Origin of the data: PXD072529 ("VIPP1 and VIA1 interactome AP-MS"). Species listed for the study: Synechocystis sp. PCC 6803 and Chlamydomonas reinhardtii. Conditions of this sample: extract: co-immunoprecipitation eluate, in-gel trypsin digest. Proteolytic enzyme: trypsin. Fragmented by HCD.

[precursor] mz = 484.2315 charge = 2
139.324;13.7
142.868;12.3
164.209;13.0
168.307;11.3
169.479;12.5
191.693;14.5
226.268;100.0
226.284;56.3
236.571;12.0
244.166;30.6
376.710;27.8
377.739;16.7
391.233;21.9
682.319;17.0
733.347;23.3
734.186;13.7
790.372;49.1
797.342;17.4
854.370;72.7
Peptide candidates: {"IGDGSM[Oxidation]FPK": "99%"}
Modified residues: oxidation on M6; Error: +0.4 ppm; Explained intensity: 43%; Measured neutral mass: 966.448 Da; Stretches of unproven order: G4-M6, P8-K9
Fragment ions:
244.166  y2
391.233  y3
682.319  y6
733.347  y7-CH4SO
790.372  y8-CH4SO
797.342  y7
854.370  y8